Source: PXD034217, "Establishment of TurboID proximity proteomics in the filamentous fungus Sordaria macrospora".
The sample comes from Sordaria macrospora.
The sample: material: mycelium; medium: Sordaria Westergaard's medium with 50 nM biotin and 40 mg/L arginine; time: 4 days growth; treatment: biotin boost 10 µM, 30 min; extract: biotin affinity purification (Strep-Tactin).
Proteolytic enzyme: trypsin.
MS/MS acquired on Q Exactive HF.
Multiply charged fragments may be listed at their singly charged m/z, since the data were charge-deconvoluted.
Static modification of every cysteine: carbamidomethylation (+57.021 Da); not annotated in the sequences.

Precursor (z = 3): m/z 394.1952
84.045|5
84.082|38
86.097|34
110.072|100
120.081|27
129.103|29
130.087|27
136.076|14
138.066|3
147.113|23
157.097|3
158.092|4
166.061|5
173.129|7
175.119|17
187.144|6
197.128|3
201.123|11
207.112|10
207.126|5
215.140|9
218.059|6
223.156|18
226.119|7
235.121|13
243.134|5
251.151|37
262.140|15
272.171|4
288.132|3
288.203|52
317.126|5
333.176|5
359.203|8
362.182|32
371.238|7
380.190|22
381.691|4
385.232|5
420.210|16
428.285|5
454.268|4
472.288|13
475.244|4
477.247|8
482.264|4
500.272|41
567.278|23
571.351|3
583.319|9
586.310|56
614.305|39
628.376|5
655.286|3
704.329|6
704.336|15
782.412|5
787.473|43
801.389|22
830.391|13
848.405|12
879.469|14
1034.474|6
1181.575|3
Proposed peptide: HLEPHFSADK
How sure: 99%
Competing matches: nothing close
Modifications: none | Molecular formula: C53H77N15O16 | Monoisotopic mass: 1179.5673 Da | Cleavages seen: 8 of 9 | Order taken from the database: H1-L2
Peak annotations:
84.045|5 <imm. E-H2O>
84.082|38 <imm. K-NH3>
86.097|34 <imm. L/I>
110.072|100 <imm. H>
120.081|27 <imm. F>
129.103|29 <y1-H2O+>
130.087|27 <y1-NH3+>
136.076|14 <?>
138.066|3 <?>
147.113|23 <y1+>
157.097|3 <?>
158.092|4 <?>
166.061|5 <?>
173.129|7 <?>
175.119|17 <?>
187.144|6 <?>
197.128|3 <?>
201.123|11 <?>
207.112|10 <?>
207.126|5 <internal PH-CO>
215.140|9 <internal LE-CO>
218.059|6 <?>
223.156|18 <a2+>
226.119|7 <?>
235.121|13 <internal PH>
243.134|5 <internal LE>
251.151|37 <b2+>
262.140|15 <y2+>
272.171|4 <?>
288.132|3 <?>
288.203|52 <?>
317.126|5 <?>
333.176|5 <y3+>
359.203|8 <?>
362.182|32 <b3-H2O+>
371.238|7 <?>
380.190|22 <b3+>
381.691|4 <?>
385.232|5 <?>
420.210|16 <y4+>
428.285|5 <?>
454.268|4 <?>
472.288|13 <?>
475.244|4 <?>
477.247|8 <b4+>
482.264|4 <?>
500.272|41 <?>
567.278|23 <y5+>
571.351|3 <?>
583.319|9 <?>
586.310|56 <a5+>
614.305|39 <b5+>
628.376|5 <?>
655.286|3 <internal PHFSAD>
704.329|6 <?>
704.336|15 <y6+>
782.412|5 <?>
787.473|43 <?>
801.389|22 <y7+>
830.391|13 <b7-H2O+>
848.405|12 <b7+>
879.469|14 <?>
1034.474|6 <b9+>
1181.575|3 <?>